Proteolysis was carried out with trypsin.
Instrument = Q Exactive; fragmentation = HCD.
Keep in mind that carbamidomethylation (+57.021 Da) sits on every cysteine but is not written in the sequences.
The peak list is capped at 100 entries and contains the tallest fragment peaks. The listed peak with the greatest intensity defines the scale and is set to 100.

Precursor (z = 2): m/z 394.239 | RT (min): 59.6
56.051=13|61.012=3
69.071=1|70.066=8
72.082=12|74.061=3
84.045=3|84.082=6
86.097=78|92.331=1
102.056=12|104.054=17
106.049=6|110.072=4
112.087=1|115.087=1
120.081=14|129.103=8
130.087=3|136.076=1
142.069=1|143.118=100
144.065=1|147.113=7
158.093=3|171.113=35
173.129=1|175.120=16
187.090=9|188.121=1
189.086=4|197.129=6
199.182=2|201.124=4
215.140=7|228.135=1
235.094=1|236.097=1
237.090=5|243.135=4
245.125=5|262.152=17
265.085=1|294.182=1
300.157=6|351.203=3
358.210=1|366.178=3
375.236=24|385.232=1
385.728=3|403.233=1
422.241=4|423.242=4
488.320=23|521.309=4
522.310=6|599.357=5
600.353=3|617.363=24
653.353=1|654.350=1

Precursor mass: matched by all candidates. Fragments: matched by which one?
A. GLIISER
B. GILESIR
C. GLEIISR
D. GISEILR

GLEIISR, labeled C. A count of matched b and y ions gives 3 for A, 4 for B, 7 for C and 3 for D.

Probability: 0.98
Matched peaks: 175.120 (y1) | 262.152 (y2) | 375.236 (y3) | 488.320 (y4) | 617.363 (y5) | 171.113 (b2) | 300.157 (b3) | 158.093 (y1-NH3) | 245.125 (y2-NH3) | 358.210 (y3-NH3) | 599.357 (y5-H2O) | 143.118 (a2) | 385.232 (precursor-H2O^2+) | 385.728 (precursor-NH3^2+) | 173.129 (int IS-CO) | 201.124 (int IS) | 215.140 (int LE-CO) | 243.135 (int LE) | 84.045 (Imm-E-H2O) | 86.097 (Imm-L/I) | 102.056 (Imm-E) | 112.087 (Imm-R-NH3)